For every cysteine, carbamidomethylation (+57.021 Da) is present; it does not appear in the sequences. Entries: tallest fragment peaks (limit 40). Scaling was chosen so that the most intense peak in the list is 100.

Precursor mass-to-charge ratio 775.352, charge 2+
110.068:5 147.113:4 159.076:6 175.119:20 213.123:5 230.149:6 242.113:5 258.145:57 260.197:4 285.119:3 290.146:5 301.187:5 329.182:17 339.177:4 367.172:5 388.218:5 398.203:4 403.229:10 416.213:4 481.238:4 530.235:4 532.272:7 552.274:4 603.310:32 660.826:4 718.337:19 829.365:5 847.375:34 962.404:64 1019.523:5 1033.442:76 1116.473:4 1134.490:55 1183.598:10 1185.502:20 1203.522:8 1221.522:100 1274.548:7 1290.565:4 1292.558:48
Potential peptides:
1) SGIASTADEDAELDR (99%)
Modified residues: none
Formula: C61H100N18O29
Protein's organism: Sordaria macrospora
Neutral mass: 1548.689 Da
Order not fixed by the main ion series: S1-I3
Fragment annotation: y_11 = 1221.52, y_9 = 1033.44, y_8 = 962.40, b_3 = 258.15, y_10 = 1134.49, y_12 = 1292.56, y_7 = 847.38, y_5 = 603.31, y_1 = 175.12, y_6 = 718.34, b_4 = 329.18, y_3 = 403.23, y_11-H2O = 1203.52, y_4 = 532.27, y_12-H2O = 1274.55, a_3 = 230.15, internal AS = 159.08, y_2 = 290.15, a_5 = 388.22, a_4 = 301.19, y_7-H2O = 829.37, b_5 = 416.21, b_5-H2O = 398.20, y_10-H2O = 1116.47

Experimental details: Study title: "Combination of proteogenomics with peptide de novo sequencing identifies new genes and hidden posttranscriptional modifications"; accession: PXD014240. Species: Sordaria macrospora. Recorded for this sample: strain: R19027 (wild type); genotype: wild type; genome: PRJNA391581; material: mycelium; time: 7 days; medium: BMM liquid medium; method: trypsin digestion, pH 8. Proteins were digested with trypsin.